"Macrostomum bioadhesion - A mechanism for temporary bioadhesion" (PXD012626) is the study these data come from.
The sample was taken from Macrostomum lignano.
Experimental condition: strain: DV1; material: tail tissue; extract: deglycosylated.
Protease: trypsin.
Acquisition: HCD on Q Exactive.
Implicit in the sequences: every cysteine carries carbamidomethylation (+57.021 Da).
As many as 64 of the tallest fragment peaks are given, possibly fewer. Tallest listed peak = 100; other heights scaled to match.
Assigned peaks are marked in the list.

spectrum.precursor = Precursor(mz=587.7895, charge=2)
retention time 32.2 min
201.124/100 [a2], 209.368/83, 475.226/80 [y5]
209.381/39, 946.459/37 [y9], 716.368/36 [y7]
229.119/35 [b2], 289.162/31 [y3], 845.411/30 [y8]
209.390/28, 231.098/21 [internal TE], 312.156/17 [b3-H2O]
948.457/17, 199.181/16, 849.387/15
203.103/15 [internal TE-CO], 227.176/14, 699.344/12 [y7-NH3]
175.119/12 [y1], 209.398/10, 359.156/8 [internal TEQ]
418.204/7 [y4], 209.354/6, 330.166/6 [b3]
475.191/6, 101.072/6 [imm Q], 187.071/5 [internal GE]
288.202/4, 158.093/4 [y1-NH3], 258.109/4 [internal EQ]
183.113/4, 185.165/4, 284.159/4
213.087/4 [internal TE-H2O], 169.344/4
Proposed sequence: DLTEQLGEGGR (prob. 99%)
PTMs: none; Molecular formula: C47H79N15O20; Share of listed intensity explained: 65%; Backbone bonds with an ion: 7 of 10; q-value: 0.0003; Precursor neutral mass: 1173.564 Da; Order not shown by the fragments: D1-L2, Q5-L6